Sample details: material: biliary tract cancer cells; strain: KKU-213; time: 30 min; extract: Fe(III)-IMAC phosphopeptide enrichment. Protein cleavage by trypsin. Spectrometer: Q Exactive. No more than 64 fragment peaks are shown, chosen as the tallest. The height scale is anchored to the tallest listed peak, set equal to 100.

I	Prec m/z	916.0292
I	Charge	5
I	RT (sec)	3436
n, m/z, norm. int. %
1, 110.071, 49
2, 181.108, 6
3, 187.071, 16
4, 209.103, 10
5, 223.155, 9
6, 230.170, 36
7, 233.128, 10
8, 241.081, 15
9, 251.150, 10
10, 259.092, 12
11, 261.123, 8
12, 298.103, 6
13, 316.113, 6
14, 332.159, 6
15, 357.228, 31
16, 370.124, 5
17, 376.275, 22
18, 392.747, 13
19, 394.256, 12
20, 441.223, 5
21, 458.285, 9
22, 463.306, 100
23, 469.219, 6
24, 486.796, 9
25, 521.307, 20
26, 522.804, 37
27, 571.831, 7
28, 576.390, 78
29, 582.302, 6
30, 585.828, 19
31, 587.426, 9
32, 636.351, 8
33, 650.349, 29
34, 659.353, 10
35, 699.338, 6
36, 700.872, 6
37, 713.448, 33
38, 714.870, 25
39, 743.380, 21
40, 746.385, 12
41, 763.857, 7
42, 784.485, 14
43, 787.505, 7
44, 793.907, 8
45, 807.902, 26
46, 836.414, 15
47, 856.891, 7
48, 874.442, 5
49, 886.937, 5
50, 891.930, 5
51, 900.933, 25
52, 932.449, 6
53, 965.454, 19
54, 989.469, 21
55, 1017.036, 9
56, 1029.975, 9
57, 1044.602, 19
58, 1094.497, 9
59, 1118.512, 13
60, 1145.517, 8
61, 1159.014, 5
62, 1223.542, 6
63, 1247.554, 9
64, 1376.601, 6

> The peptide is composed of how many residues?
It contains 33 residues.

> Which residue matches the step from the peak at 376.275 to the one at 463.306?
The peaks are 87.031 apart, matching serine (S) with residue mass 87.032.

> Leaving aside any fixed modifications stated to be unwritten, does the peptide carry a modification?
Yes, it carries a TMT 6/10/11-plex tag on the N-terminus, a TMT 6/10/11-plex tag on K1, phosphorylation on S6, a TMT 6/10/11-plex tag on K23 and a TMT 6/10/11-plex tag on K33.

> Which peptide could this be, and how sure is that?
[TMT6plex]-K[TMT6plex]AEQGS[Phospho]EEEGEGEEEEEEGGESK[TMT6plex]ADDPYAHLSK[TMT6plex]
Chance of being right: 0.99
Could also be: none close

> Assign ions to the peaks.
376.275 [y1], 463.306 [y2], 576.390 [y3], 713.448 [y4], 357.228 [y4++], 784.485 [y5], 392.747 [y5++], 1044.602 [y7], 522.804 [y7++], 659.353 [y14+++], 1017.036 [y15++], 587.426 [b1], 787.505 [b3], 394.256 [b3++], 458.285 [b4++], 486.796 [b5++], 699.338 [b8++], 763.857 [b9++], 856.891 [b11++], 223.155 [y2-H2O++], 521.307 [b6-H3PO4++], 585.828 [b7-H3PO4++], 650.349 [b8-H3PO4++], 714.870 [b9-H3PO4++], 743.380 [b10-H3PO4++], 807.902 [b11-H3PO4++], 836.414 [b12-H3PO4++], 900.933 [b13-H3PO4++], 965.454 [b14-H3PO4++], 1029.975 [b15-H3PO4++], 1094.497 [b16-H3PO4++], 1159.014 [b17-H3PO4++], 1223.542 [b18-H3PO4++], 181.108 [int. AH-CO], 187.071 [int. EG], 209.103 [int. AH], 233.128 [int. PY-CO], 241.081 [int. EE-H2O], 251.150 [int. HL], 259.092 [int. EE], 261.123 [int. PY], 298.103 [int. EEG-H2O], 316.113 [int. EEG], 332.159 [int. PYA], 469.219 [int. PYAH], 582.302 [int. PYAHL], 110.071 [Imm-H], 230.170 [intact tag]